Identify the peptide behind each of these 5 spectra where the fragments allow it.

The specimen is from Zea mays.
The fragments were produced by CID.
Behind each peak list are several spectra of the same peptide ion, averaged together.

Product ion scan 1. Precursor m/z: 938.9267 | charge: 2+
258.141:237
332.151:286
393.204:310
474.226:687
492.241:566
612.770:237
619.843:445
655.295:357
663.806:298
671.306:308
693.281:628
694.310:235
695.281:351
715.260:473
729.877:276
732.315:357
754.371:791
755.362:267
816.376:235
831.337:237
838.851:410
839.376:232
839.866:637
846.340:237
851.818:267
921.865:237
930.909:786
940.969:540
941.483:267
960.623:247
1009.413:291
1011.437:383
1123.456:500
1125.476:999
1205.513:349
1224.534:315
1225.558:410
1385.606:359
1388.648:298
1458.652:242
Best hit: SLGYAYVNYNN[+0.9840]QGDAAR
ID confidence: leaning
Close rivals: SLGYAYVNYNNQ[+0.9840]GDAAR (doubtful)
The site of the modification is ambiguous.
What each peak is for the first candidate:
258.141:237 = b3
332.151:286 = none
393.204:310 = none
474.226:687 = b5-H2O
492.241:566 = b5
612.770:237 = none
619.843:445 = none
655.295:357 = b6
663.806:298 = none
671.306:308 = none
693.281:628 = y12++
694.310:235 = none
695.281:351 = none
715.260:473 = none
729.877:276 = none
732.315:357 = y7
754.371:791 = b7
755.362:267 = b7 M+1
816.376:235 = none
831.337:237 = none
838.851:410 = y15++
839.376:232 = none
839.866:637 = none
846.340:237 = y8
851.818:267 = none
921.865:237 = none
930.909:786 = none
940.969:540 = none
941.483:267 = none
960.623:247 = none
1009.413:291 = y9
1011.437:383 = none
1123.456:500 = y10
1125.476:999 = none
1205.513:349 = y11-NH3
1224.534:315 = none
1225.558:410 = none
1385.606:359 = y12
1388.648:298 = none
1458.652:242 = none

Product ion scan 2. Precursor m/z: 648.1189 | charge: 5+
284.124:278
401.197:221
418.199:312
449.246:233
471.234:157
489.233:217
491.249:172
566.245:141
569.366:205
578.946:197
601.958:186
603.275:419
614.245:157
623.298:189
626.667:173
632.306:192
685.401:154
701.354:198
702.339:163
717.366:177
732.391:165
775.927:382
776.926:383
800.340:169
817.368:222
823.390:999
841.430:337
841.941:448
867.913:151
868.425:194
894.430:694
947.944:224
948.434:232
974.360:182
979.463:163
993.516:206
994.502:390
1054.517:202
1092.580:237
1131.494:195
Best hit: TPLHVAALHGWHDVAEC[+57.0215]LVANGADVNAQDR
ID confidence: fairly confident
What each peak is:
284.124:278 = none
401.197:221 = none
418.199:312 = y3
449.246:233 = b4
471.234:157 = y4-H2O
489.233:217 = y4
491.249:172 = none
566.245:141 = none
569.366:205 = none
578.946:197 = b16+++
601.958:186 = none
603.275:419 = y5
614.245:157 = none
623.298:189 = none
626.667:173 = none
632.306:192 = b17+++
685.401:154 = none
701.354:198 = none
702.339:163 = y6
717.366:177 = none
732.391:165 = none
775.927:382 = none
776.926:383 = none
800.340:169 = y7-NH3
817.368:222 = y7
823.390:999 = none
841.430:337 = none
841.941:448 = none
867.913:151 = b16++
868.425:194 = b16++ M+1
894.430:694 = none
947.944:224 = b17++
948.434:232 = b17++ M+1
974.360:182 = none
979.463:163 = none
993.516:206 = none
994.502:390 = none
1054.517:202 = none
1092.580:237 = none
1131.494:195 = none

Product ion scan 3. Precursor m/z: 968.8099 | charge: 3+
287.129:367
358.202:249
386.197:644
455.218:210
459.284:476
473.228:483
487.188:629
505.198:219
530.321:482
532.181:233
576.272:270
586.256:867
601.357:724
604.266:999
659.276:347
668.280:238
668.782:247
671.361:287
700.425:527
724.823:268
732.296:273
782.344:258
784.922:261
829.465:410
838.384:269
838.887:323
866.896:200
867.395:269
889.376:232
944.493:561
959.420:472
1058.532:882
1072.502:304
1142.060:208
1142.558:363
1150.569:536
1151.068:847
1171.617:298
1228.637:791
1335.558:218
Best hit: SGAAVSMPGMMDTVLN[+0.9840]LGLNDEVAAGLAAK
ID confidence: confident
Protein's organism: Zea mays
What each peak is:
287.129:367 = b4
358.202:249 = a5
386.197:644 = b5
455.218:210 = b6-H2O
459.284:476 = y5
473.228:483 = b6
487.188:629 = none
505.198:219 = none
530.321:482 = y6
532.181:233 = internal-PGMMD
576.272:270 = a7
586.256:867 = b7-H2O
601.357:724 = y7
604.266:999 = b7
659.276:347 = none
668.280:238 = none
668.782:247 = none
671.361:287 = y14++
700.425:527 = y8
724.823:268 = none
732.296:273 = none
782.344:258 = none
784.922:261 = none
829.465:410 = y9
838.384:269 = none
838.887:323 = none
866.896:200 = none
867.395:269 = none
889.376:232 = b10
944.493:561 = y10
959.420:472 = none
1058.532:882 = y11
1072.502:304 = none
1142.060:208 = y23-H2O++
1142.558:363 = y23-H2O++ M+1
1150.569:536 = none
1151.068:847 = y23++
1171.617:298 = y12
1228.637:791 = y13
1335.558:218 = b14

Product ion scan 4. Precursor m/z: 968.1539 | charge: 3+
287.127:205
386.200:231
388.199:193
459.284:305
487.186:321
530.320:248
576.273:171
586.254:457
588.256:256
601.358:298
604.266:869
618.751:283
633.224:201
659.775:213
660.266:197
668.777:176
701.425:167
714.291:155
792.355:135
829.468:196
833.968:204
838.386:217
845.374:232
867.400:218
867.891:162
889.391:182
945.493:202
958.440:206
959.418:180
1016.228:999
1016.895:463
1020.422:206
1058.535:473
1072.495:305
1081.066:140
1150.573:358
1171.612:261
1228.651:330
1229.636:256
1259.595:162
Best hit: SGAAVSMPGMMDTVLNLGLNDQVAAGLAAK
ID confidence: fairly confident
Protein's organism: Zea mays
What each peak is:
287.127:205 = b4
386.200:231 = b5
388.199:193 = none
459.284:305 = y5
487.186:321 = none
530.320:248 = y6
576.273:171 = a7
586.254:457 = b7-H2O
588.256:256 = none
601.358:298 = y7
604.266:869 = b7
618.751:283 = none
633.224:201 = internal-PGMMDT
659.775:213 = none
660.266:197 = none
668.777:176 = none
701.425:167 = none
714.291:155 = none
792.355:135 = none
829.468:196 = none
833.968:204 = y17++
838.386:217 = none
845.374:232 = none
867.400:218 = none
867.891:162 = none
889.391:182 = b10
945.493:202 = none
958.440:206 = none
959.418:180 = none
1016.228:999 = none
1016.895:463 = none
1020.422:206 = b11
1058.535:473 = none
1072.495:305 = none
1081.066:140 = none
1150.573:358 = none
1171.612:261 = none
1228.651:330 = none
1229.636:256 = none
1259.595:162 = none

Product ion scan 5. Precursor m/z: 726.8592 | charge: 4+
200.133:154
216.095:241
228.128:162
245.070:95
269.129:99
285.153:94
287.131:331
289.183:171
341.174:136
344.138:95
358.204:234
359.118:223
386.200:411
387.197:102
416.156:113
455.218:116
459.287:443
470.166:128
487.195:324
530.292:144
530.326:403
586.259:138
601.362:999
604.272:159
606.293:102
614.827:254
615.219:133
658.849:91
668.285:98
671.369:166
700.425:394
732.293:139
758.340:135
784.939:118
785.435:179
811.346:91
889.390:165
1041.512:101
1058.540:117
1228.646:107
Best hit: SGAAVSMPGMMDTVLN[+0.9840]LGLN[+0.9840]DQVAAGLAAK
ID confidence: tentative
Close rivals: SGAAVSMPGMMDTVLN[+0.9840]LGLNDQ[+0.9840]VAAGLAAK (tentative)
The site of the modification is ambiguous.
Protein's organism: Zea mays
What each peak is for the first candidate:
200.133:154 = none
216.095:241 = b3
228.128:162 = none
245.070:95 = none
269.129:99 = none
285.153:94 = none
287.131:331 = b4
289.183:171 = y3
341.174:136 = none
344.138:95 = internal-LN[+0.9840]D
358.204:234 = a5
359.118:223 = internal-N[+0.9840]DQ
386.200:411 = b5
387.197:102 = b5 M+1
416.156:113 = none
455.218:116 = b6-H2O
459.287:443 = y5
470.166:128 = none
487.195:324 = none
530.292:144 = none
530.326:403 = y6
586.259:138 = b7-H2O
601.362:999 = y7
604.272:159 = b7
606.293:102 = none
614.827:254 = y13++
615.219:133 = none
658.849:91 = none
668.285:98 = none
671.369:166 = y14++
700.425:394 = y8
732.293:139 = none
758.340:135 = b9
784.939:118 = none
785.435:179 = y16++
811.346:91 = none
889.390:165 = b10
1041.512:101 = y11-NH3
1058.540:117 = y11
1228.646:107 = y13